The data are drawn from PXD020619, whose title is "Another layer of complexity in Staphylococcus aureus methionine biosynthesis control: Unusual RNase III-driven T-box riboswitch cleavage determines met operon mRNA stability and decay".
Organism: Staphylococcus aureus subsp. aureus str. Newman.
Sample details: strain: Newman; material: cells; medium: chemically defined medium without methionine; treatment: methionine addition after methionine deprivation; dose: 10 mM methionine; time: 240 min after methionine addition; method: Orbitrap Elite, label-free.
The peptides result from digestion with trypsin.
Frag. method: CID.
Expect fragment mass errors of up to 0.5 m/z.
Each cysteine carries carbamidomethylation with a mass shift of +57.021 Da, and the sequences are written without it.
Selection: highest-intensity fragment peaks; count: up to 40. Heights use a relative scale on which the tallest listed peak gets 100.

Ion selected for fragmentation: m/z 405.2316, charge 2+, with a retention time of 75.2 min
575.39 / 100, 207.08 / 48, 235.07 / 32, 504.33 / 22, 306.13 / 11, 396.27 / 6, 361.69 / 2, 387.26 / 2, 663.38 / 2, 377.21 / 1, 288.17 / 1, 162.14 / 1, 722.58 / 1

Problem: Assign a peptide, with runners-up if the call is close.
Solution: SFAPFLK (99%)

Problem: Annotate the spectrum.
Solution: 207.08 (a2) | 235.07 (b2) | 288.17 (b3-H2O) | 306.13 (b3) | 361.69 (y6²⁺) | 396.27 (parent-H2O²⁺) | 504.33 (y4) | 575.39 (y5) | 663.38 (b6)

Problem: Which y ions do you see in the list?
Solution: y4, y5 and y6.